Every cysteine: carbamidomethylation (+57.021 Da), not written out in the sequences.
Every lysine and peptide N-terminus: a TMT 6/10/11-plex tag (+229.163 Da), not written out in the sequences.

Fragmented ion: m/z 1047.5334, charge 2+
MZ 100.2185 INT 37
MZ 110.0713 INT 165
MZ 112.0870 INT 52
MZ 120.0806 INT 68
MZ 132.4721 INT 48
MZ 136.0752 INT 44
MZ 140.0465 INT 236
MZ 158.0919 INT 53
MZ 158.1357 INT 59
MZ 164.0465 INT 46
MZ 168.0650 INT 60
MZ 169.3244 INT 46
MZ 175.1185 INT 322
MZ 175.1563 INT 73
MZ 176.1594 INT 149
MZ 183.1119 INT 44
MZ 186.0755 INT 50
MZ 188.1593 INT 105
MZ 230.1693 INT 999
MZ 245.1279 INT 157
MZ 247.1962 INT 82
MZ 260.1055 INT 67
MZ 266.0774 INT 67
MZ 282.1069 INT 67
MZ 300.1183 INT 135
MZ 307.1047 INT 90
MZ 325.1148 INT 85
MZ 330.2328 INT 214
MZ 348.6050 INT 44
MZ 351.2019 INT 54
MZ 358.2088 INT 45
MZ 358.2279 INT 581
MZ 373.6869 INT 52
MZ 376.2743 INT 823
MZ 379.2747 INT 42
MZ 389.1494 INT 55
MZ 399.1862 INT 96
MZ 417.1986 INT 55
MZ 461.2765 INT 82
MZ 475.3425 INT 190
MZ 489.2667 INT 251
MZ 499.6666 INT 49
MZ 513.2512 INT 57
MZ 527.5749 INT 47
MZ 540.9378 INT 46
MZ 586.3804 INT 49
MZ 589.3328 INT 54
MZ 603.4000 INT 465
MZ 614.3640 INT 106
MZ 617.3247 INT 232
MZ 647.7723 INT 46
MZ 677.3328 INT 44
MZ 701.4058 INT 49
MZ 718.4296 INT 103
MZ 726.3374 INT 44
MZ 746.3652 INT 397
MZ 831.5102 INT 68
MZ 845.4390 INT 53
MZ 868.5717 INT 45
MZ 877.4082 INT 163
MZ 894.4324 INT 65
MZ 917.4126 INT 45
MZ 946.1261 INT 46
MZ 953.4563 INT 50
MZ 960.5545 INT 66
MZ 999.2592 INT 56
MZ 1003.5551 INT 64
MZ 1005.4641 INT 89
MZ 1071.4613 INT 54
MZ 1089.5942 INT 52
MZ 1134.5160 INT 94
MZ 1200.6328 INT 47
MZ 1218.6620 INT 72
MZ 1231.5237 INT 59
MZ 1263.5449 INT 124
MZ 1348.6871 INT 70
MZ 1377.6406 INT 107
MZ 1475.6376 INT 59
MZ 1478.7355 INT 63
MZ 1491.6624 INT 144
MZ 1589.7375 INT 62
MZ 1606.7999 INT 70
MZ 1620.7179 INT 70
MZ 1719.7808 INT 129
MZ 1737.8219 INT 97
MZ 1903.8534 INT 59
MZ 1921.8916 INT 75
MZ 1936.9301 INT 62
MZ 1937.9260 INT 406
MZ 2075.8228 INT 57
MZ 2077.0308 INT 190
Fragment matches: 376.2743: y1; 475.3425: y2; 603.4000: y3; 718.4296: y4; 831.5102: y5; 960.5545: y6; 1089.5942: y7; 1348.6871: y9; 358.2279: b1; 489.2667: b2; 617.3247: b3; 746.3652: b4; 877.4082: b5; 1005.4641: b6; 1134.5160: b7; 1263.5449: b8; 1491.6624: b10; 701.4058: y4-NH3; 1200.6328: y8-NH3; 330.2328: a1; 461.2765: a2; 589.3328: a3; 260.1055: internal-MQ; 389.1494: internal-MQE; 230.1693: intact tag
Peptide matches: {"QMQEMQEELDQVK": "very strong, 99%"}
Mods: only the fixed ones; Chemical formula: C82[13C]8H150N20[15N]2O30S2; Theoretical neutral mass: 2093.0539 Da; Error: -0.8 ppm; Backbone bonds with an ion: 12 of 12; Taxon: Nematostella vectensis; Residues the ladder does not order: none

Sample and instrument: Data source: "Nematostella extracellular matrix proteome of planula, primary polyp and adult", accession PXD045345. The sample material stems from Nematostella vectensis. Recorded for this sample: material: decellularized mesoglea (extracellular matrix). The enzyme used for digestion was trypsin. MS instrument: Q Exactive.